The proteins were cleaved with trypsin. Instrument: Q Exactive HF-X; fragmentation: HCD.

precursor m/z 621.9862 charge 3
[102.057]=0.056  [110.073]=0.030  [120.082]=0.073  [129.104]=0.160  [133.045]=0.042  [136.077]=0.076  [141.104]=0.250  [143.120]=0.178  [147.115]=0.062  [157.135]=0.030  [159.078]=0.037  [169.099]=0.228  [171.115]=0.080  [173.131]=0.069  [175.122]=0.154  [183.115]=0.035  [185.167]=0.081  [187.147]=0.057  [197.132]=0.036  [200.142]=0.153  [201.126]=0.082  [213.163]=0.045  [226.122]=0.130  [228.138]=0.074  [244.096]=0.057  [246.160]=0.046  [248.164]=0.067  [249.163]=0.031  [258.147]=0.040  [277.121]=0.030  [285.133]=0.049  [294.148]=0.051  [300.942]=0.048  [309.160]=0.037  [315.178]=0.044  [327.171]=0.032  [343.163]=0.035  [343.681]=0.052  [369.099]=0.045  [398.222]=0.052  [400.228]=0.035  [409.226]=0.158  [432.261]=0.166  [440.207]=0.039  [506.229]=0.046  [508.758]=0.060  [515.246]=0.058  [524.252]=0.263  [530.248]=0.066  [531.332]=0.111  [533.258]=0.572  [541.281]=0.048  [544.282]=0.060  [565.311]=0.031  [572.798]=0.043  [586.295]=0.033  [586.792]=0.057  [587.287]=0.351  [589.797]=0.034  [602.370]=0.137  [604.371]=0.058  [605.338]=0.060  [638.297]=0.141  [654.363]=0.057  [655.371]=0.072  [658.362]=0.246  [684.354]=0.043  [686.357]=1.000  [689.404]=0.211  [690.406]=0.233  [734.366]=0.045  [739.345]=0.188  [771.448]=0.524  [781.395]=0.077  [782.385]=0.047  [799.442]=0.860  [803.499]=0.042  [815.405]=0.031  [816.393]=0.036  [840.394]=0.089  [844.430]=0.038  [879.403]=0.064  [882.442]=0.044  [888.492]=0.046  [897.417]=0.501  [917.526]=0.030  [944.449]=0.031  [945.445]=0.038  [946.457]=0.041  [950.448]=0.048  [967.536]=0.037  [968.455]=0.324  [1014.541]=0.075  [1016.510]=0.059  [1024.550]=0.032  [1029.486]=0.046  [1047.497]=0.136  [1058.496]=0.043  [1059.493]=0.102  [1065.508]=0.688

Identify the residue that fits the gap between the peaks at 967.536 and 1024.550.
Difference 57.014, in line with glycine (G) (residue mass 57.021).

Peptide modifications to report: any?
Nope.

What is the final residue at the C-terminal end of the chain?
R = arginine.

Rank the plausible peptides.
RPMMAVIPAGTTNDYAR
Probability correct: 0.99

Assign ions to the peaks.
- b6+, 686.357
- b7+, 799.442
- y10+, 1065.508
- y10++, 533.258
- a7+, 771.448
- y8+, 897.417
- b5+, 587.287
- y9+, 968.455
- y4+, 524.252
- internal-PA-CO, 141.104
- a6+, 658.362
- internal-PA, 169.099
- y6+, 739.345
- internal-AV-CO, 143.120
- y3+, 409.226
- y1+, 175.122
- y5+, 638.297
- y10-H2O+, 1047.497
- internal-PAG, 226.122
- y7+, 840.394
- internal-VI-CO, 185.167
- internal-AV, 171.115
- immonium Y, 136.077
- y8-H2O+, 879.403
- b6++, 343.681
- b5++, 294.148
- y9-H2O+, 950.448
- y2+, 246.160
- internal-VI, 213.163
- y8-H2O++, 440.207
- internal-GT, 159.078
- b9+, 967.536
- b7++, 400.228
- y11++, 589.797
- internal-PAGT, 327.171
- b10+, 1024.550

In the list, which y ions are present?
y1, y2, y3, y4, y5, y6, y7, y8, y9, y10 and y11.

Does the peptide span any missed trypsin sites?
No missed cleavages.